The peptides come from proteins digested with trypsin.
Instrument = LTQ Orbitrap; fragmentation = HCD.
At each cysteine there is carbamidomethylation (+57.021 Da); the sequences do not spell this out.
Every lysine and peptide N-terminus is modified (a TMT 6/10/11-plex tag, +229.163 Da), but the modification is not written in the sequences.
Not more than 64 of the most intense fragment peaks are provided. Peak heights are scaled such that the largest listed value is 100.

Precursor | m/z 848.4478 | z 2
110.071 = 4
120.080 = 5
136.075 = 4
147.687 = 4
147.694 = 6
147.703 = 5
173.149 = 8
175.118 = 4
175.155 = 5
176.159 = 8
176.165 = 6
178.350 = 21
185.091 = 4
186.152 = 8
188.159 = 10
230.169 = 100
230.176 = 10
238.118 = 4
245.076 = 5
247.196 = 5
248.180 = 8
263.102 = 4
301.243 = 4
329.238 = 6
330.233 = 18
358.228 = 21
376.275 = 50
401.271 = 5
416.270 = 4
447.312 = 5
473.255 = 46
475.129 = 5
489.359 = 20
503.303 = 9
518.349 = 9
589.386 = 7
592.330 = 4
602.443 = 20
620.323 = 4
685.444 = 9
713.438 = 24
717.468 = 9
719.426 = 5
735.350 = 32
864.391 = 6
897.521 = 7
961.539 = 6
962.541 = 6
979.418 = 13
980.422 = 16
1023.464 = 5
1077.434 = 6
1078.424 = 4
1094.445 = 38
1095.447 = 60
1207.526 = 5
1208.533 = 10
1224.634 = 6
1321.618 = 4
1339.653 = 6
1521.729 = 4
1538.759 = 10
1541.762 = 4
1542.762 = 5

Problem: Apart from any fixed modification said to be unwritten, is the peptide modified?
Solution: No, nothing to report.

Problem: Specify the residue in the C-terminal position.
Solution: Lysine, i.e. K.

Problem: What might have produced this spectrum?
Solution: QDFDEDDILK
Confidence: very strong, 99%

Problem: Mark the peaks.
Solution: 120.080 imm. F, 230.169 cleaved tag, 330.233 a1, 358.228 b1, 376.275 y1, 473.255 b2, 475.129 DEDD internal, 489.359 y2, 592.330 a3, 602.443 y3, 620.323 b3, 717.468 y4, 735.350 b4, 864.391 b5, 961.539 y6, 962.541 y6 isotope, 979.418 b6, 980.422 b6 isotope, 1094.445 b7, 1207.526 b8